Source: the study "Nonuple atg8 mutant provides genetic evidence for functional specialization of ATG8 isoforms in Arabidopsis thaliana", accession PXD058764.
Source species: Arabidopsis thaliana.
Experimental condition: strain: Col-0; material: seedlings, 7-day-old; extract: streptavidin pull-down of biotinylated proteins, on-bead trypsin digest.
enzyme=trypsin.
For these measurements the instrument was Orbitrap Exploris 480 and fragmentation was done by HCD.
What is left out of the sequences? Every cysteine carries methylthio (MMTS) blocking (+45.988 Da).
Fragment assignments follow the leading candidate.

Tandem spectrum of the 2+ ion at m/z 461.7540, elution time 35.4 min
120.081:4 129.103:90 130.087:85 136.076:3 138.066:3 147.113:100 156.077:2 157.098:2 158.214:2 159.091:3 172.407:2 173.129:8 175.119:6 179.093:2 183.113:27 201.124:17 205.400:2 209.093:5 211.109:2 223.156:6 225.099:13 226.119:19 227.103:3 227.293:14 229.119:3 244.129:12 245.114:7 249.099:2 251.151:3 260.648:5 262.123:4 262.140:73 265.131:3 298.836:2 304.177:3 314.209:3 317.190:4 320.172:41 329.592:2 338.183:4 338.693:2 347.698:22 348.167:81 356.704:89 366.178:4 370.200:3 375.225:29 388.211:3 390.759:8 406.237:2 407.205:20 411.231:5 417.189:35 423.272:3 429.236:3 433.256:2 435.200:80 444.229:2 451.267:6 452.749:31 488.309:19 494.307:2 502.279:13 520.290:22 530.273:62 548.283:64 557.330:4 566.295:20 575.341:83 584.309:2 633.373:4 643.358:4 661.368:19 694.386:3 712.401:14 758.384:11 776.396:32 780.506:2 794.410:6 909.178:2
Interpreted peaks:
  147.113 y1
  262.140 y2
  375.225 y3
  488.309 y4
  575.341 y5
  712.401 y6
  356.704 y6²⁺
  406.237 y7²⁺
  211.109 b2
  348.167 b3
  435.200 b4
  548.283 b5
  661.368 b6
  776.396 b7
  129.103 y1-H2O
  130.087 y1-NH3
  244.129 y2-H2O
  245.114 y2-NH3
  557.330 y5-H2O
  694.386 y6-H2O
  347.698 y6-H2O²⁺
  417.189 b4-H2O
  530.273 b5-H2O
  643.358 b6-H2O
  758.384 b7-H2O
  183.113 a2
  320.172 a3
  407.205 a4
  520.290 a5
  633.373 a6
  452.749 precursor-H2O²⁺
  173.129 internal SL-CO
  201.124 internal SL
  225.099 internal HS
  229.119 internal LD
  314.209 internal SLL
  338.183 internal HSL
  429.236 internal SLLD
  451.267 internal HSLL
Potential peptides:
* [Glu->pyro-Glu]-EVHSLLDK (0.90)
Explained intensity: 87% | Bond coverage: 7 of 7 | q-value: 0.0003 | Measured neutral mass: 921.493 Da | Residues the ladder does not order: none